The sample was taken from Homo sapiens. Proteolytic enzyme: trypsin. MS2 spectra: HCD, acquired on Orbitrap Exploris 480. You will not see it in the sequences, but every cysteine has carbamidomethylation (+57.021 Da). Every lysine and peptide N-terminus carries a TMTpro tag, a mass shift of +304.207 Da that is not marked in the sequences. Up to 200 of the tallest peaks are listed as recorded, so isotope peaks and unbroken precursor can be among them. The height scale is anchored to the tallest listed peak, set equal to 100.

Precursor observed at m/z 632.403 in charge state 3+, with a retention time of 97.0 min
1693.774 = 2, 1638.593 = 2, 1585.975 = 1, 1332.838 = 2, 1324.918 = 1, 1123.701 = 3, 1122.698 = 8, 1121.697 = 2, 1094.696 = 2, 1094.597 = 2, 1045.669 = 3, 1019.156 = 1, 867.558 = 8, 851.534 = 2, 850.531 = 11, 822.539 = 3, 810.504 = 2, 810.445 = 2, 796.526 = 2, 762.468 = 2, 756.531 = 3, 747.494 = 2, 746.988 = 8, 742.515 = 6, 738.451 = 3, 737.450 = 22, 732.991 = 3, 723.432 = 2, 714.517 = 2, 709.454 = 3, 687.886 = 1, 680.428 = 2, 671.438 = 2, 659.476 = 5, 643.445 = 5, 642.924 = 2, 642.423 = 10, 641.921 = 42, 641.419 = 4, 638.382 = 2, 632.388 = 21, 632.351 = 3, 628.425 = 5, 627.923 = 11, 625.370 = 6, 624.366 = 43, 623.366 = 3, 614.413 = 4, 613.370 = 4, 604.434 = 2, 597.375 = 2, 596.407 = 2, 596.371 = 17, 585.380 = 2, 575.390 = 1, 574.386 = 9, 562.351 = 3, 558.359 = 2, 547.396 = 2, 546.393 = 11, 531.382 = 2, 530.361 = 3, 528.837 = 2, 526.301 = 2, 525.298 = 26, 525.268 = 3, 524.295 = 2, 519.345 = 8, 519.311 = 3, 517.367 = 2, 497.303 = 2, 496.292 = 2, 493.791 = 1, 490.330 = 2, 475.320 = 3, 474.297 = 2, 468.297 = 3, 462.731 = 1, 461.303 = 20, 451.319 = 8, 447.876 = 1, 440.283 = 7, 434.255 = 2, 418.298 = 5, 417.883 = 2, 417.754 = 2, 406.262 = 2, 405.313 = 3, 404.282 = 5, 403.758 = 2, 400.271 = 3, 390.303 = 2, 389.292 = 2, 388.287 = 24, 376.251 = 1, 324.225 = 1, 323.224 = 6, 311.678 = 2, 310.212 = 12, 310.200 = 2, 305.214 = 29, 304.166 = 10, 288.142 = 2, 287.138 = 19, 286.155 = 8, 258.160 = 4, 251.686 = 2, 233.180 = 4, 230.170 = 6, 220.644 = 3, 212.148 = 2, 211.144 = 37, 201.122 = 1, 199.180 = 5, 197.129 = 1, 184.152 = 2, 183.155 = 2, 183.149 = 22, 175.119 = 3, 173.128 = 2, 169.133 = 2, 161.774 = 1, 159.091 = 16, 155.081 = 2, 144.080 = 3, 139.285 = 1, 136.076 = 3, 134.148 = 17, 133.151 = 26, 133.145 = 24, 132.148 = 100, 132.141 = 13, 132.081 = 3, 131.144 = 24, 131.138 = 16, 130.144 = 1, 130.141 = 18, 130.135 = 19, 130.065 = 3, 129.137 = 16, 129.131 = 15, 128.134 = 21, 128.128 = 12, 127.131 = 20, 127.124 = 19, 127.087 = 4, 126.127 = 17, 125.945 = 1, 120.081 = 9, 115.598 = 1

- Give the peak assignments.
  [(304.17, "y2"), (613.37, "y5"), (1045.67, "y6"), (525.30, "b2"), (624.37, "b3"), (737.45, "b4"), (850.53, "b5"), (641.92, "b6(2+)"), (746.99, "b8(2+)"), (796.53, "b9(2+)"), (286.16, "y2-H2O"), (497.30, "a2"), (596.37, "a3"), (709.45, "a4"), (822.54, "a5"), (310.21, "internal-PLV"), (496.29, "internal-PLVW"), (643.45, "internal-IKP"), (659.48, "internal-IIK"), (742.52, "internal-KPLV"), (756.53, "internal-IIKP"), (136.08, "immonium Y"), (159.09, "immonium W"), (305.21, "tag ion"), (126.13, "reporter ion"), (127.12, "reporter ion"), (127.13, "reporter ion"), (128.13, "reporter ion"), (128.13, "reporter ion"), (129.13, "reporter ion"), (129.14, "reporter ion"), (130.14, "reporter ion"), (130.14, "reporter ion"), (130.14, "reporter ion"), (131.14, "reporter ion"), (131.14, "reporter ion"), (132.14, "reporter ion"), (132.15, "reporter ion"), (133.15, "reporter ion"), (133.15, "reporter ion"), (134.15, "reporter ion"), (526.30, "b2 M+1"), (597.38, "a3 M+1"), (625.37, "b3 M+1"), (642.42, "b6(2+) M+1"), (642.92, "b6(2+) M+2"), (738.45, "b4 M+1"), (747.49, "b8(2+) M+1"), (851.53, "b5 M+1")]

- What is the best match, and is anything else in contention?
  #1 GYVIIKPLVWV: 99%

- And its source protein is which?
  Serum amyloid P-component (APCS, P02743), residues 213 to 223.

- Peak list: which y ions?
  y2, y5 and y6.

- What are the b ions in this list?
  b2, b3, b4, b5, b6, b8 and b9.